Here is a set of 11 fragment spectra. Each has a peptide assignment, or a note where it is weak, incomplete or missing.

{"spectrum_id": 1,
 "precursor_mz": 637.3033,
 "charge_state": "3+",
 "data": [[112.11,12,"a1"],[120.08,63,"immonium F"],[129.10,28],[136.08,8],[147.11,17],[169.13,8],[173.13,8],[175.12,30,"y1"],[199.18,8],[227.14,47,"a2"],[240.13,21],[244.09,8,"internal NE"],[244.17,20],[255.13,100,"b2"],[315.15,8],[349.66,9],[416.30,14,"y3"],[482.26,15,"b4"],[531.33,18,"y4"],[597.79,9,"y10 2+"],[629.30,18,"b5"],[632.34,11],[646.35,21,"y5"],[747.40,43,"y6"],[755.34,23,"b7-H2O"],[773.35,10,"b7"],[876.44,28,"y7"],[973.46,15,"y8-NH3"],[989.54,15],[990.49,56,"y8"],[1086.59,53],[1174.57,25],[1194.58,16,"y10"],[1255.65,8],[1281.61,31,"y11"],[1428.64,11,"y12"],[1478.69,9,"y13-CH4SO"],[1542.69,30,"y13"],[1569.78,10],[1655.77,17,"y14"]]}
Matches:
* (+26.02)-IDINM(+15.99)SGFNETDDLKR | good, 90%
Calculated monoisotopic mass: 1908.8887 Da
Share of listed intensity explained: 71%
Organism: Homo sapiens

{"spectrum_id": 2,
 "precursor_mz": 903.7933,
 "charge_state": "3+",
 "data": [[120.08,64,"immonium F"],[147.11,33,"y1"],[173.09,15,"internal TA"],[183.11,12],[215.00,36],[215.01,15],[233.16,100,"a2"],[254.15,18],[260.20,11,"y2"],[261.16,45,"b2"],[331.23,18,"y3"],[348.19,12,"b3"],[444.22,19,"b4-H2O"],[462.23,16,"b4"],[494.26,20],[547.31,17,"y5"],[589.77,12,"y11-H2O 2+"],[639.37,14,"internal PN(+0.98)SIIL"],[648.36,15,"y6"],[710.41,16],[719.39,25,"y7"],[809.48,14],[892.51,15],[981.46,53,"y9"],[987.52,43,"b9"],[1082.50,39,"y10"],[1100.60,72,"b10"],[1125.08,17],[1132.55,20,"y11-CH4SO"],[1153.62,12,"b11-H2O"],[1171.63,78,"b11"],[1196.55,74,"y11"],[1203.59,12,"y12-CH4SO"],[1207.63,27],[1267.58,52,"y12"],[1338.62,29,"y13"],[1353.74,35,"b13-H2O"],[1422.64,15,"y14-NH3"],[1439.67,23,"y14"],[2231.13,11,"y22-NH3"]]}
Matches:
* FISNPN(+0.98)SIILAVTAANTDM(+15.99)ATSEALK | good, 95%
Chemical formula: C117H193N29O42S
Calculated monoisotopic mass: 2708.3579 Da
Share of listed intensity explained: 84%
Organism: Homo sapiens

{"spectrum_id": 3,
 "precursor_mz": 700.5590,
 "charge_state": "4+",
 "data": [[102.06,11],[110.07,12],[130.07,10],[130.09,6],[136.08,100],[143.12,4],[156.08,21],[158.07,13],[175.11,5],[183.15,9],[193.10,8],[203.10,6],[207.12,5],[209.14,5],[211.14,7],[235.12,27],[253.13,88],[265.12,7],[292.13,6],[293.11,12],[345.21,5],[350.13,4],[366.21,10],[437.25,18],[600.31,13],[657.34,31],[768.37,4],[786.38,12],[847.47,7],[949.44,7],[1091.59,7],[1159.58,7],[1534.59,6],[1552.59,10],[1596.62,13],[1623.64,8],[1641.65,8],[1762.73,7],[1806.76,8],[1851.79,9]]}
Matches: none found

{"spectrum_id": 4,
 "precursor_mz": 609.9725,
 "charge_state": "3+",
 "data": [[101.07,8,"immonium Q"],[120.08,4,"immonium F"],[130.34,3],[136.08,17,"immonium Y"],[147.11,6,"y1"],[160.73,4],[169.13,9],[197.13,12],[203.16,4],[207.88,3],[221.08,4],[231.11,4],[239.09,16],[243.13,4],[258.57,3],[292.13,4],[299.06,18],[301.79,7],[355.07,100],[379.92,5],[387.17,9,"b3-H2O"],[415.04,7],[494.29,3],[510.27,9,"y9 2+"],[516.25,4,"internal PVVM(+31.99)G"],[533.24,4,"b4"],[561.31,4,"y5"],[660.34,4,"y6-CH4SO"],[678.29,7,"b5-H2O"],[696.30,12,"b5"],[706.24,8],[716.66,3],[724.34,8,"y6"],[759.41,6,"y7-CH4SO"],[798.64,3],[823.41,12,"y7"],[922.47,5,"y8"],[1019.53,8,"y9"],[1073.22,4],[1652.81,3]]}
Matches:
* EFQQYLPVVM(+31.99)GPLM(+15.99)K | good, 85%
* something else | speculative, 15%
Chemical formula: C83H130N18O24S2
Calculated monoisotopic mass: 1826.8947 Da
Share of listed intensity explained: 35%
Organism: Homo sapiens

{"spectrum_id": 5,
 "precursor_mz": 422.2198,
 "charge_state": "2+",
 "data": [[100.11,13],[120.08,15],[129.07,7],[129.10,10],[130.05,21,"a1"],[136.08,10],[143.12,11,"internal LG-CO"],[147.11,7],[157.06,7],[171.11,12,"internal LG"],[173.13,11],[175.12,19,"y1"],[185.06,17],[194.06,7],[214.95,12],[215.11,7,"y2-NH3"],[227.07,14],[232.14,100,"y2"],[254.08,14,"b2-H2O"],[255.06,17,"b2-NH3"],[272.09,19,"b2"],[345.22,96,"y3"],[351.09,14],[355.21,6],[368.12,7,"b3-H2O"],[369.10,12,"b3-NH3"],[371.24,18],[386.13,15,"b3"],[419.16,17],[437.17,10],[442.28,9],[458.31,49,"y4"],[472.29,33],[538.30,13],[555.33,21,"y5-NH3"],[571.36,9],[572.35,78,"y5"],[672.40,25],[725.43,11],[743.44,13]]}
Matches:
* (+42.01)-DNNLLGR | fair, 70%
* something else | speculative, 30%

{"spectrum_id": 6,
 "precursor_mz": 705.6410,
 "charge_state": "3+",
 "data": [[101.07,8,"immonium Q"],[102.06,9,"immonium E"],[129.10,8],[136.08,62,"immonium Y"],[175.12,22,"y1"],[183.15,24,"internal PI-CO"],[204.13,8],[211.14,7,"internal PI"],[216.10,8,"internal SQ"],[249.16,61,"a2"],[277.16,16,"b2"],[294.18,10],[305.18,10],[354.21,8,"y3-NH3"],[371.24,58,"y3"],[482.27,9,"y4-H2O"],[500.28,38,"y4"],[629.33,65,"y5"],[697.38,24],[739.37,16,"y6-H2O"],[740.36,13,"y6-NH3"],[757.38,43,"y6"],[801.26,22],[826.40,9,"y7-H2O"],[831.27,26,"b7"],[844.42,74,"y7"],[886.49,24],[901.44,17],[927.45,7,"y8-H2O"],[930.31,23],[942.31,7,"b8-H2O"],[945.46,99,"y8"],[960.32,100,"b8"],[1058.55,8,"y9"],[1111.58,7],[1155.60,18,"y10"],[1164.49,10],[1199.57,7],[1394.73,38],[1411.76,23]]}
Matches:
* YIDSADLEPITSQEEPVR and an iron(III) ion in place of three protons (+52.911 Da), position not fixed by the fragments | good, 90%
Organism: Homo sapiens

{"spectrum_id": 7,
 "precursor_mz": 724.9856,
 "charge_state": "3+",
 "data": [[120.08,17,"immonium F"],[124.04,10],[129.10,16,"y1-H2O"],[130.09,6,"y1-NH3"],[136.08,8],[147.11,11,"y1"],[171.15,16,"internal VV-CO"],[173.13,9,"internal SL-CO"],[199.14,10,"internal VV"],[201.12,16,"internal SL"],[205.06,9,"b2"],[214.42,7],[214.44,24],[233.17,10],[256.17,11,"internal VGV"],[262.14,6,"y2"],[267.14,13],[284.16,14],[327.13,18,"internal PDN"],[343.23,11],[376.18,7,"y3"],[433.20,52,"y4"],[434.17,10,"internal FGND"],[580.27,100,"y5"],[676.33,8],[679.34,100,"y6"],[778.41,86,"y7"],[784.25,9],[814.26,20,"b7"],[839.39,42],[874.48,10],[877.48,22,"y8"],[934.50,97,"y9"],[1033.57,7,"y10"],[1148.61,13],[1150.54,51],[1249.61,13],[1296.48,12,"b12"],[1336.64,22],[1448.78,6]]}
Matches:
* GM(+15.99)SLNLEPDNVGVVVFGNDK with an iron(III) ion in place of three protons (+52.911 Da) (unlocalised) | good, 90%
Organism: Homo sapiens

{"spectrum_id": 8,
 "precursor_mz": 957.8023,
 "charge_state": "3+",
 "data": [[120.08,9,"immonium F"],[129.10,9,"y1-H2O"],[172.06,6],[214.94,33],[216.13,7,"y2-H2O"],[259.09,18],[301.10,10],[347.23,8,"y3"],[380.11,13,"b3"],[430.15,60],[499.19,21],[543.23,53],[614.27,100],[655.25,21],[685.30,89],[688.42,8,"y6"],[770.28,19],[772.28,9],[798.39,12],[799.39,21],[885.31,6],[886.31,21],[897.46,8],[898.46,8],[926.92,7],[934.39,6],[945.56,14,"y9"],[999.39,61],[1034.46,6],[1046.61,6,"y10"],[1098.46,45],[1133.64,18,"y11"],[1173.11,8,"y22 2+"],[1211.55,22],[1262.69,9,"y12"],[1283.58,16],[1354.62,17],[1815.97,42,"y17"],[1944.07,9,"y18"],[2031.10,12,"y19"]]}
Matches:
* IC(+47.98)DFENASKPQSIQESTGSIIEVLSK | tentative, 40%
* something else | tentative, 60%

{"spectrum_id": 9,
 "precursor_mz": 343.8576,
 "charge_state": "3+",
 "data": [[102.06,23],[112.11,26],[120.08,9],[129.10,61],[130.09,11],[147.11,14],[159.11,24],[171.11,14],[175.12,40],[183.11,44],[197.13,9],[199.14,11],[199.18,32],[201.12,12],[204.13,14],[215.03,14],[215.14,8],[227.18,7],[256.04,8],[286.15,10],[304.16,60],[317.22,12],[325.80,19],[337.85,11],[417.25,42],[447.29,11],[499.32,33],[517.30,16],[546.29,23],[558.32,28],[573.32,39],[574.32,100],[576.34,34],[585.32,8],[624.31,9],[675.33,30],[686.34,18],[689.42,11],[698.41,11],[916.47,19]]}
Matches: none found

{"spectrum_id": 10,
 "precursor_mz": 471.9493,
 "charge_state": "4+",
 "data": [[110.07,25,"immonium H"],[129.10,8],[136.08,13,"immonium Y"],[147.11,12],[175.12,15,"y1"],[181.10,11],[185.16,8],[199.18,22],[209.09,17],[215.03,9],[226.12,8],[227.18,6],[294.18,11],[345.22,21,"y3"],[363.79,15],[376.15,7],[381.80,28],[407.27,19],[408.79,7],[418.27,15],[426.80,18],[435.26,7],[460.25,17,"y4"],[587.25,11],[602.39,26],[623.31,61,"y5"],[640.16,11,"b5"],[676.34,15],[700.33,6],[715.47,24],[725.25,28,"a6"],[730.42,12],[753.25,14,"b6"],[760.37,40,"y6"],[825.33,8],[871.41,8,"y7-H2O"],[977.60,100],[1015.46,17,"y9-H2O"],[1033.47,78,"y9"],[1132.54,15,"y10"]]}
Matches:
* IM(+15.99)DPNIVGSEHYDVAR with an iron(III) ion in place of three protons (+52.911 Da); the site is not settled | good, 85%
* something else | speculative, 15%
Organism: Homo sapiens

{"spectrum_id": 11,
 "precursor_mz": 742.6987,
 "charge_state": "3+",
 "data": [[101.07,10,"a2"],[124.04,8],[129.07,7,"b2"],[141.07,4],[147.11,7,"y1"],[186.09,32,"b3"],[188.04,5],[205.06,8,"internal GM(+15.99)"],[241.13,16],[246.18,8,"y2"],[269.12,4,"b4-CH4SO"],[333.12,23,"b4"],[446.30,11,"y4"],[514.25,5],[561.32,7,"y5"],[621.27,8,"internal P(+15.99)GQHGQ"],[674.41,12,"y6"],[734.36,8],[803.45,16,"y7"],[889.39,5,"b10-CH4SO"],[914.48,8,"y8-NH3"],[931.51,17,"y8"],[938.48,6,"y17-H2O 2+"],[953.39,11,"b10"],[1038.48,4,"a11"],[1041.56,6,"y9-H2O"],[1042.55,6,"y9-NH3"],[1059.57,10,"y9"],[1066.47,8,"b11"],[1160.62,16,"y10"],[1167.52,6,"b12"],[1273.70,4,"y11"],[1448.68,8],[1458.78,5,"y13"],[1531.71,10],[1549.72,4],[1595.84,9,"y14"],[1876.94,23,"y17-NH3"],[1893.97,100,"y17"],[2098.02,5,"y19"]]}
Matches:
* GAGM(+15.99)P(+15.99)GQHGQITQQELDTVVK | fair, 70%
* something else | speculative, 30%

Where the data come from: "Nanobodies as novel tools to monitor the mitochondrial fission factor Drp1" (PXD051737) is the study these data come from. Sample species: Homo sapiens. The protein sample was treated with trypsin for digestion. Acquisition instrument: Q Exactive HF. Note that fragments of known charge are reported as if singly charged.